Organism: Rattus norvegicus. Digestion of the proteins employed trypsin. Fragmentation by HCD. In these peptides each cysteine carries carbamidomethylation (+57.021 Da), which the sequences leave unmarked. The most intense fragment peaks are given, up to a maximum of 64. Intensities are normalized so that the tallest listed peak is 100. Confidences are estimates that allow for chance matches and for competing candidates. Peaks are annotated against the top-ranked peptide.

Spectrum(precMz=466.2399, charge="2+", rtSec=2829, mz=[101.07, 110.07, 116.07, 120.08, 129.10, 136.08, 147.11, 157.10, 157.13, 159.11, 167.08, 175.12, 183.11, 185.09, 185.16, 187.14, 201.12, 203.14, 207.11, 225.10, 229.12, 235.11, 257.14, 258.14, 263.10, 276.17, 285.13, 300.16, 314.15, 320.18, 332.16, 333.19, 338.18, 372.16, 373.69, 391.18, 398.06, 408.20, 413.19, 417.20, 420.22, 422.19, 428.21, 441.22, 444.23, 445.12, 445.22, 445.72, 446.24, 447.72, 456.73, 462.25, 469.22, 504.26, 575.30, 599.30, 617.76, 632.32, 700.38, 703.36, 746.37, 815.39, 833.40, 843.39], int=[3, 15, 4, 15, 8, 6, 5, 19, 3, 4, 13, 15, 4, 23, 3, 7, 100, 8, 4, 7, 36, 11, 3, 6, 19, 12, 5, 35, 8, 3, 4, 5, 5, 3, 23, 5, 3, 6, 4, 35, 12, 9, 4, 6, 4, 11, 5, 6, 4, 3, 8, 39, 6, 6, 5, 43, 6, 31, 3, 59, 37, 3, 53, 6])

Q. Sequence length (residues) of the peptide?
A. Residues: 9.

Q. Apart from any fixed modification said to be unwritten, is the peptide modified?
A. No, there is none to report.

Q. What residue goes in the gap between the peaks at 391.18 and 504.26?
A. That is a gap of 113.08, so it matches leucine or isoleucine (L/I) (residue mass 113.08).

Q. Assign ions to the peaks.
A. y(1)-18 (129.10), y(1) (147.11), a(2) (201.12), b(2) (229.12), y(2)-18 (258.14), b(3) (300.16), y(3) (391.18), b(5) (428.21), y(4) (504.26), y(5) (575.30), y(6) (632.32), y(7) (703.36)

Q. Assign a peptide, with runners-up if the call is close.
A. DLAGALDEK
Match confidence: high, 99%

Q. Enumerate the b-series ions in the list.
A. b2, b3 and b5.

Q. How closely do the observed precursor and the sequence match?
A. The calculated value is m/z 466.2402, and the resulting error is -0.6 ppm.

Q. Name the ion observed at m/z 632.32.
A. The signal at m/z 632.32 corresponds to y(6), namely the last 6 residues (GALDEK), charge 1+.

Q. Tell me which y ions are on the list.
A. y1, y3, y4, y5, y6 and y7.